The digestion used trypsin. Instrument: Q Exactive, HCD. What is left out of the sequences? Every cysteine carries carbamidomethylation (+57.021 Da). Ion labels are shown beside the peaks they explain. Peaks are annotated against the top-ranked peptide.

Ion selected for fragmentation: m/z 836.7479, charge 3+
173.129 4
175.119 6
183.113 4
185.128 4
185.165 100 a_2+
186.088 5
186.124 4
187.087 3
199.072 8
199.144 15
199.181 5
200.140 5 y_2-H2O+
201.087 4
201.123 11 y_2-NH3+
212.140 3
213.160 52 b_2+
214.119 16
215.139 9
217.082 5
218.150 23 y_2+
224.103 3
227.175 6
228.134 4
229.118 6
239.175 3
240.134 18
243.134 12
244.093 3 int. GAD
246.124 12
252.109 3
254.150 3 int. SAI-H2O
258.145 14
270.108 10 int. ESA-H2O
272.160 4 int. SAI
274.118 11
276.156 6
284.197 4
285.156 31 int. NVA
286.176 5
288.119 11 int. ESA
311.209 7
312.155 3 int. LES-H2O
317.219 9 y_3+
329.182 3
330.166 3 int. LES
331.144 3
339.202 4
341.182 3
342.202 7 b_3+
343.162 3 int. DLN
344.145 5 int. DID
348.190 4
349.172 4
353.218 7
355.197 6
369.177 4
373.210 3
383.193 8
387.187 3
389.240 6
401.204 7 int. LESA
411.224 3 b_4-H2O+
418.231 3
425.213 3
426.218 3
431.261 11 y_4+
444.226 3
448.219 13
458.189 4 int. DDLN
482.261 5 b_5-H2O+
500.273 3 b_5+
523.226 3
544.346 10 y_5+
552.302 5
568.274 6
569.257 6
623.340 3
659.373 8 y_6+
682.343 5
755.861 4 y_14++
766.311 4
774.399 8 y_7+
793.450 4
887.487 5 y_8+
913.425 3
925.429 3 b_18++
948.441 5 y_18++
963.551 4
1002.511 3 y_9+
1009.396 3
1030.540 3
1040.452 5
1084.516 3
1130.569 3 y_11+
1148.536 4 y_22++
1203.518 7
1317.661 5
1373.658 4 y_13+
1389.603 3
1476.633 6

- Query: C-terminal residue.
  Lysine, written K.

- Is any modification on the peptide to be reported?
  No modification to report.

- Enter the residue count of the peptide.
  24 residues long.

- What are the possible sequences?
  {"VLESAIANAEHNEGADIDDLNVAK": "confident"}

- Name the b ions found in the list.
  b2, b3, b5 and b18.

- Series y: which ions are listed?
  y2, y3, y4, y5, y6, y7, y8, y9, y11, y13, y14, y18 and y22.

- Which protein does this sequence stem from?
  Large ribosomal subunit protein uL22 (rplV, A0A191W6J7), residues 50 to 73.